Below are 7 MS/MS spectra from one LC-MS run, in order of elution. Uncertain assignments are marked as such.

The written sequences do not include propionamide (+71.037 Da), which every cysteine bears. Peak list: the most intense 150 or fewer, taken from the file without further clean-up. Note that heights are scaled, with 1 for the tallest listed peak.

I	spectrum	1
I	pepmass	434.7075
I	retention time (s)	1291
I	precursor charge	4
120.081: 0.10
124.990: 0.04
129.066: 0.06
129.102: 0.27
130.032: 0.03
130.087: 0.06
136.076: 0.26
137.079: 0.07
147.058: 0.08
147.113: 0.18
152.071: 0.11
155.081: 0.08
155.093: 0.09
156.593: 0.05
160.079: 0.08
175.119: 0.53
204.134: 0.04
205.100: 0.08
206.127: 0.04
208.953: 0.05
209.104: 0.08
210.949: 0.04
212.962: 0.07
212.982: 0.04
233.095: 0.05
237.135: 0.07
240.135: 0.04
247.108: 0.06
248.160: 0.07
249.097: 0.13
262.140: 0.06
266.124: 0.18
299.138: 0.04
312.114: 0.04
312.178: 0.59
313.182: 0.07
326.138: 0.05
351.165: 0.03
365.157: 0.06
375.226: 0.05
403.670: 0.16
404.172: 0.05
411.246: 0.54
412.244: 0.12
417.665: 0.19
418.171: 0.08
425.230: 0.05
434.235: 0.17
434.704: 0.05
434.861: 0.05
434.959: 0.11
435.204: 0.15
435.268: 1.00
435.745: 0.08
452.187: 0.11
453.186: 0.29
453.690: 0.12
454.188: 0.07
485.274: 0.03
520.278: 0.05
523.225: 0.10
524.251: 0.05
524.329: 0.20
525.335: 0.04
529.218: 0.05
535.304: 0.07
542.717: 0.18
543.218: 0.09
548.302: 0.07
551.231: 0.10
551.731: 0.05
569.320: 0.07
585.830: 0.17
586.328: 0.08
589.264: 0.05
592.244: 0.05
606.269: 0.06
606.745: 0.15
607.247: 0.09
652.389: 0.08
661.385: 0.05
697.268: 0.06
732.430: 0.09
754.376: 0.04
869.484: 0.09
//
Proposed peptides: none found

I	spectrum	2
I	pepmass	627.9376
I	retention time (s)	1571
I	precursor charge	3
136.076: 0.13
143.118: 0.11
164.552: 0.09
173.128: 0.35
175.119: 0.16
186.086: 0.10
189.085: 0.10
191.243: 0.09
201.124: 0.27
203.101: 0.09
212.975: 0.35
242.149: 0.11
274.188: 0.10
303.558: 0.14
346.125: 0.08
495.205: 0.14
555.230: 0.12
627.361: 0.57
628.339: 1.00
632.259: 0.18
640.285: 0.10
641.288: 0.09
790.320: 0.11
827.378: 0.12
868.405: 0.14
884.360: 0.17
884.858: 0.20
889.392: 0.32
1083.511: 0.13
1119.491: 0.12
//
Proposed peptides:
1. ISTDTEDTEGSLHCCK isolated at M+1 (probable)
Identified fragments: 495.205: y3 +CCK, 632.259: y4 +H, 889.392: y7 +GSL, 1119.491: y9 +TE, 790.320: y13(2+), 884.360: y15(2+) +ST, 201.124: b2 +IS, 173.128: a2, 189.085: int(ST), 346.125: int(DTE), 884.858: y15(2+) M+1

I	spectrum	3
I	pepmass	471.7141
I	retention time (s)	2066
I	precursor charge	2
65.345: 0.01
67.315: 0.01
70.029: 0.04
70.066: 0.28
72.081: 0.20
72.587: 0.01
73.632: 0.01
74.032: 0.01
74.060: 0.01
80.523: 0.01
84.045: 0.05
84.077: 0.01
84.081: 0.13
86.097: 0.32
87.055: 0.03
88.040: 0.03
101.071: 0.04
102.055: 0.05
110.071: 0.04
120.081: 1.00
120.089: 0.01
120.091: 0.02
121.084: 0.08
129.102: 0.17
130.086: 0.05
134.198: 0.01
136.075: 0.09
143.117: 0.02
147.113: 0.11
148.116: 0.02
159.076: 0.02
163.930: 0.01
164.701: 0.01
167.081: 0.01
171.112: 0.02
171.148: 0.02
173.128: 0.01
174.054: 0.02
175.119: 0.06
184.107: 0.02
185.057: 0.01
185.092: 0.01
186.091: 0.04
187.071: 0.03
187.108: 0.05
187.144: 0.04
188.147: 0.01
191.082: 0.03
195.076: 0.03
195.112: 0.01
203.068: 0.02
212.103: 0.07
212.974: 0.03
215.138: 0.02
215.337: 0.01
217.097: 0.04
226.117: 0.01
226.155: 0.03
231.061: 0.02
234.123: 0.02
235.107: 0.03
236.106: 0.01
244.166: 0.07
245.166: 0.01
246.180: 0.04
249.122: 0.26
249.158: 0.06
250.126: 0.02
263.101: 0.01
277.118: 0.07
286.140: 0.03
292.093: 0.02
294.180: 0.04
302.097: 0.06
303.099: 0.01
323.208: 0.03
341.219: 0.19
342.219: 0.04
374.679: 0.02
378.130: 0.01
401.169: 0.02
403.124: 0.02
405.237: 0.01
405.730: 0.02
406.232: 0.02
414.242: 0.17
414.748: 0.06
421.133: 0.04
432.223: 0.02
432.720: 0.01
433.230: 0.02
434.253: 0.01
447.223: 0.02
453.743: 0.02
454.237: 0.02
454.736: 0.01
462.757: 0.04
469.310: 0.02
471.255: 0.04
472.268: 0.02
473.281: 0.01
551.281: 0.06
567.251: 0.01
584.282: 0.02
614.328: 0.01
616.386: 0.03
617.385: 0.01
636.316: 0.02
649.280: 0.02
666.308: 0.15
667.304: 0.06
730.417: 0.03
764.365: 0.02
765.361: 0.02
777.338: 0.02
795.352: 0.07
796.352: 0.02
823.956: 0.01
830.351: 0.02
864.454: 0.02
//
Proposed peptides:
1. FEDSW[Dioxidation]VK (likely)
Identified fragments: 147.113: y1 +K, 246.180: y2 +V, 551.281: y4 +SW[Dioxidation], 666.308: y5 +D, 795.352: y6 +E, 277.118: b2 +FE, 129.102: y1-18, 130.086: y1-17, 447.223: y3-17, 649.280: y5-17, 777.338: y6-18, 249.122: a2, 403.124: int(DSW[Dioxidation]-18), 421.133: int(DSW[Dioxidation]), 72.081: immonium V, 84.045: immonium E-18, 84.081: immonium K-17, 88.040: immonium D, 102.055: immonium E, 120.081: immonium F, 121.084: immonium F M+1, 148.116: y1 M+1, 250.126: a2 M+1, 796.352: y6 M+1

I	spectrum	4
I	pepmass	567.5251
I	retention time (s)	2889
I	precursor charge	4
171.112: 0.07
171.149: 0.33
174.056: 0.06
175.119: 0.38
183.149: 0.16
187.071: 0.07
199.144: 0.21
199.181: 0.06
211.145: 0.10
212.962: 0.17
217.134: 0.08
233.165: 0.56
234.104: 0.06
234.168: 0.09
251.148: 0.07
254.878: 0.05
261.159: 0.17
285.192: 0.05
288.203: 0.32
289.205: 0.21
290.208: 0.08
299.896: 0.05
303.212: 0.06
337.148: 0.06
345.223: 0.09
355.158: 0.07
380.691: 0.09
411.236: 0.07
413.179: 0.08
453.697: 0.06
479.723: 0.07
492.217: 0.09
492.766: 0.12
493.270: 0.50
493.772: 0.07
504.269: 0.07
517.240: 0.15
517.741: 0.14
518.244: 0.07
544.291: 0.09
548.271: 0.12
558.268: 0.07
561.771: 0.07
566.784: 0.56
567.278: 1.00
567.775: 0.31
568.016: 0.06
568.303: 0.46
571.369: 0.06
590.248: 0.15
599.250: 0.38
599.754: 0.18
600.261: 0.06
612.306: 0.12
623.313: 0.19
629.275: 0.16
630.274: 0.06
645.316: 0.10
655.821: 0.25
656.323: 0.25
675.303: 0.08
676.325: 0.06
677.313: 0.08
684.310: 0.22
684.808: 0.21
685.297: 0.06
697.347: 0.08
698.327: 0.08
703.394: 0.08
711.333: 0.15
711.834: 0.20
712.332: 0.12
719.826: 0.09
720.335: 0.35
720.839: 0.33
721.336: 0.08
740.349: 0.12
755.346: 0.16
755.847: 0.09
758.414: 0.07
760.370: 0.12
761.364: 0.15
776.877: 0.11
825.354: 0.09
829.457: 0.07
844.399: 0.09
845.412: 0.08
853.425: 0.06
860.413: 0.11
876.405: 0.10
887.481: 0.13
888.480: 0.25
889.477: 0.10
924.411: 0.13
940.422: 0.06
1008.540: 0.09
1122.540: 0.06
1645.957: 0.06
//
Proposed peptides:
1. VVYGEPIAAGLGTDGTHHW[Oxidation]DR (likely)
Identified fragments: 175.119: y1 +R, 492.217: y3 +W[Oxidation]D, 629.275: y4 +H, 924.411: y7 +GTH, 599.250: y10(2+) +GTD, 684.310: y12(2+) +GL, 719.826: y13(2+) +A, 755.346: y14(2+) +A, 860.413: y16(2+) +PI, 199.144: b2 +VV, 548.271: b5 +YGE, 645.316: b6 +P, 758.414: b7 +I, 829.457: b8 +A, 698.327: b20(3+), 453.697: y7-18(2+), 590.248: y10-18(2+), 675.303: y12-18(2+), 171.149: a2, 599.754: y10(2+) M+1, 600.261: y10(2+) M+2, 630.274: y4 M+1, 684.808: y12(2+) M+1, 755.847: y14(2+) M+1

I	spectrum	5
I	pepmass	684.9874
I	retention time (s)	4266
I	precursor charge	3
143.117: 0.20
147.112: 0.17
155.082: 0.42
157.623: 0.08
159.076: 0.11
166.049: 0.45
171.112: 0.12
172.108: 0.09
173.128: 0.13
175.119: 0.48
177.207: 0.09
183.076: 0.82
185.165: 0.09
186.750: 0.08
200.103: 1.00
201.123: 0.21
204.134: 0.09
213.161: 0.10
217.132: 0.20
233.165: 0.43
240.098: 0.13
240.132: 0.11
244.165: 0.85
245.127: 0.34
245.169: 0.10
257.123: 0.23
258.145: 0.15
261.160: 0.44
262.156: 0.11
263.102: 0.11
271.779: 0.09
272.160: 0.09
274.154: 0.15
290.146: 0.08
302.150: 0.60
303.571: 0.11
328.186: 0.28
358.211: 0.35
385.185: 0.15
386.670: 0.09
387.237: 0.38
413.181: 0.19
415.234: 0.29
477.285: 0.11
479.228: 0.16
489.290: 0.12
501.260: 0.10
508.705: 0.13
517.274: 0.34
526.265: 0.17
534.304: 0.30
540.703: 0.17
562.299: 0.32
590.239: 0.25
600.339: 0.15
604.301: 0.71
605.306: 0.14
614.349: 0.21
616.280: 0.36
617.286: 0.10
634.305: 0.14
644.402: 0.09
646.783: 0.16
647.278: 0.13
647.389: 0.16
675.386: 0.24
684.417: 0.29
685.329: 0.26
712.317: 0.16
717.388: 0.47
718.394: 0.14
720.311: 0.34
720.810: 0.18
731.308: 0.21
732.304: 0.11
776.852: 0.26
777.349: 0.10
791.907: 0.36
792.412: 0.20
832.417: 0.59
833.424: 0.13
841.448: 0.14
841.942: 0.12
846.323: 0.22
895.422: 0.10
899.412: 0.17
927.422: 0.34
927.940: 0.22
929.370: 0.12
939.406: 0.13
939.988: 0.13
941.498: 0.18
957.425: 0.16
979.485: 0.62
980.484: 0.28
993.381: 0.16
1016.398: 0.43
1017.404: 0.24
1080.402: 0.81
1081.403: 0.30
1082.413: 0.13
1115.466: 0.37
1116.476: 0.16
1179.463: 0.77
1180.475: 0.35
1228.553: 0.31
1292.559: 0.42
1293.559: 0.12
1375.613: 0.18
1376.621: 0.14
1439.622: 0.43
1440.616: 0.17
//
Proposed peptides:
1. AQGPFLFIVSM[Oxidation]DDHNW[Dioxidation]K (probable)
Identified fragments: 147.112: y1 +K, 479.228: y3 +NW[Dioxidation], 616.280: y4 +H, 731.308: y5 +D, 846.323: y6 +D, 993.381: y7 +M[Oxidation], 1080.402: y8 +S, 540.703: y8(2+), 1179.463: y9 +V, 590.239: y9(2+), 1292.559: y10 +I, 646.783: y10(2+), 1439.622: y11 +F, 720.311: y11(2+), 776.852: y12(2+) +L, 927.422: y15(2+) +GPF, 200.103: b2 +AQ, 257.123: b3 +G, 929.370: y7-64, 1016.398: y8-64, 508.705: y8-64(2+), 1115.466: y9-64, 1228.553: y10-64, 895.422: y15-64(2+), 183.076: b2-17, 240.098: b3-17, 172.108: a2, 302.150: int(GPF), 358.211: int(PFL), 415.234: int(GPFL), 617.286: y4 M+1, 720.810: y11(2+) M+1, 777.349: y12(2+) M+1, 1017.404: y8-64 M+1, 1081.403: y8 M+1, 1082.413: y8 M+2, 1116.476: y9-64 M+1, 1180.475: y9 M+1, 1293.559: y10 M+1, 1440.616: y11 M+1

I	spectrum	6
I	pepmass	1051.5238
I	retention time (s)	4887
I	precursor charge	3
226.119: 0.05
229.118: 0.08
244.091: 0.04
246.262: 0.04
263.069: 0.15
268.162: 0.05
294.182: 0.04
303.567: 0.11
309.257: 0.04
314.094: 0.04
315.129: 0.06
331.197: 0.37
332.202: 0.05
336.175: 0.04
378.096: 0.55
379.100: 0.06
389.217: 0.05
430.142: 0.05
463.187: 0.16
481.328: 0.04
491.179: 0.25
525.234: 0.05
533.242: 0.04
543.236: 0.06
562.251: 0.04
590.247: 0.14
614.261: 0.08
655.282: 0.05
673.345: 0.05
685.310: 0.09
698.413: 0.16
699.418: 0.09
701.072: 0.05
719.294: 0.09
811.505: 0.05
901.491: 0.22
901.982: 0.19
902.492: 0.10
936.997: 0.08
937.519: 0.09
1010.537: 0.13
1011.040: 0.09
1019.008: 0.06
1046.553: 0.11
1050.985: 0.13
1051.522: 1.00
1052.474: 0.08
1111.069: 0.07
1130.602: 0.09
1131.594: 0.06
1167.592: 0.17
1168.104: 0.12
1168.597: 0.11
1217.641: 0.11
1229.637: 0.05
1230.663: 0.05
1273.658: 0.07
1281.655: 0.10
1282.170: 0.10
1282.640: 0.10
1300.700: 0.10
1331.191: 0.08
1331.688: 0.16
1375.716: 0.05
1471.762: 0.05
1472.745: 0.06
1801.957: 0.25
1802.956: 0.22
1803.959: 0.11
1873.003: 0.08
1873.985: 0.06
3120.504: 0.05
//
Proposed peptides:
1. DM[Oxidation]DLVEVNEAFAPQYLAVEKSLNLDPSK isolated at M+1 (probable)
Identified fragments: 331.197: y3 +PSK, 673.345: y6 +NLD, 1130.602: y10, 1300.700: y12 +AV, 1801.957: y16, 901.491: y16(2+), 1873.003: y17 +A, 936.997: y17(2+), 1010.537: y18(2+) +F, 1167.592: y21(2+) +NEA, 1281.655: y23(2+) +EV, 1331.191: y24(2+) +V, 263.069: b2 +DM[Oxidation], 378.096: b3 +D, 491.179: b4 +L, 590.247: b5 +V, 719.294: b6 +E, 463.187: a4, 562.251: a5, 226.119: int(PQ), 229.118: int(DL), 244.091: int(NE), 315.129: int(NEA), 332.202: y3 M+1, 379.100: b3 M+1, 1011.040: y18(2+) M+1, 1331.688: y24(2+) M+1, 1802.956: y16 M+1, 1803.959: y16 M+2

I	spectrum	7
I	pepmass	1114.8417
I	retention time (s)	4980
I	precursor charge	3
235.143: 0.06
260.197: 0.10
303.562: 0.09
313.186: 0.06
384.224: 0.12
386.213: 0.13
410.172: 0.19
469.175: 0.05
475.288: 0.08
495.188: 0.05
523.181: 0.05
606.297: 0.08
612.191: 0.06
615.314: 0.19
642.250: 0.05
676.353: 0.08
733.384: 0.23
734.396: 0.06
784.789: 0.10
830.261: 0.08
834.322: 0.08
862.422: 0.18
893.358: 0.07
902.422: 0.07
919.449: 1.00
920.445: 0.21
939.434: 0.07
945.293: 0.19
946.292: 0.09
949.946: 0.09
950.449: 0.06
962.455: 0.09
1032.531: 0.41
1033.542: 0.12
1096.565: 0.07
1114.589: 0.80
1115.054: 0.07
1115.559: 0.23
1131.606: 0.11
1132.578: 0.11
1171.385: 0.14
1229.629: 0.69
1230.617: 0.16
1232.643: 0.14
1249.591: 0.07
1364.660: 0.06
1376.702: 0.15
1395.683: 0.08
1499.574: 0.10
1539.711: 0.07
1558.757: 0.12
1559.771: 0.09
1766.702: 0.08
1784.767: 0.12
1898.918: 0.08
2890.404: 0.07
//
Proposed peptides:
1. AM[Oxidation]DYDW[Dioxidation]DPEGTGLSVVYYTVLGEGSNSGAIK (probable)
Identified fragments: 260.197: y2 +IK, 475.288: y5 +SGA, 676.353: y7 +SN, 733.384: y8 +G, 862.422: y9 +E, 919.449: y10 +G, 1032.531: y11 +L, 1131.606: y12 +V, 1232.643: y13 +T, 1395.683: y14 +Y, 1558.757: y15 +Y, 612.191: b5, 830.261: b6 +W[Dioxidation], 945.293: b7 +D, 1171.385: b9 +PE, 1499.574: b13, 1784.767: b16 +SVV, 902.422: y10-17, 1766.702: b16-18, 920.445: y10 M+1, 946.292: b7 M+1, 1033.542: y11 M+1, 1559.771: y15 M+1

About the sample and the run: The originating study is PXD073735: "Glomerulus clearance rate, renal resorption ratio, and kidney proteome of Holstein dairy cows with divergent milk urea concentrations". Sampled organism(s): Bos taurus. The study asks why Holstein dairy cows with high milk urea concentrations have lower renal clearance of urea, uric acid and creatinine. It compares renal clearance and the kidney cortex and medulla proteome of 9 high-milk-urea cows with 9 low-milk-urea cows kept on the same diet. Sample details: strain: German Holstein; material: kidney cortex and medulla; medium: total mixed ration, 15% crude protein. The peptides come from proteins digested with trypsin. Instrument: Q Exactive HF.